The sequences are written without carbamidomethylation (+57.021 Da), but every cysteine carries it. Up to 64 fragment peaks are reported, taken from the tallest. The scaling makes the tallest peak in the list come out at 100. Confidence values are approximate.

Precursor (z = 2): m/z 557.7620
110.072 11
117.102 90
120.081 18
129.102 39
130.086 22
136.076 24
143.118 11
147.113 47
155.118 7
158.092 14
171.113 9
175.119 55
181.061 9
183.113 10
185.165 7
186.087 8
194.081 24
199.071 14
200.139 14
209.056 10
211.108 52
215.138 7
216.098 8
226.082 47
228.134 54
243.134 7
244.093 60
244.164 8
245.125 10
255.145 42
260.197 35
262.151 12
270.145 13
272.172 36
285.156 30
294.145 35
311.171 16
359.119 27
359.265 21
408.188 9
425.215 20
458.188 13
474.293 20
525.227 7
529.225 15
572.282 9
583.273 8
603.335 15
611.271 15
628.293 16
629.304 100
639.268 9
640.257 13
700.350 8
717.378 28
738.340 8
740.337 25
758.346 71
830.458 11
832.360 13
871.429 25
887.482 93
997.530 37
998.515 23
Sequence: ENIEGFYSR
Confidence: confident, 99%
Calculated mass: 1113.5091 Da; Share of listed intensity explained: 33%; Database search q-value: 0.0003; Precursor neutral mass: 1113.509 Da
Ions assigned:
y5	629.304
y6	758.346
b2	244.093
y1	175.119
b2-H2O	226.082
y6-H2O	740.337
y7	871.429
Y immonium	136.076
y3	425.215
F immonium	120.081
y1-NH3	158.092
y2	262.151
y2-NH3	245.125
y3-NH3	408.188
y4	572.282
a2	216.098
b5-H2O	525.227

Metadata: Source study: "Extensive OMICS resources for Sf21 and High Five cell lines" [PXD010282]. Species listed for the study: Spodoptera frugiperda and Trichoplusia ni. Experimental condition: strain: Sf21; material: cells; extract: tryptic peptides, high pH reversed-phase prefractionated; method: MaxQuant Andromeda peak list, HCD FTMS. Digestion was done with trypsin. Fragment m/z values are singly charged equivalents where a charge could be assigned, and as recorded otherwise.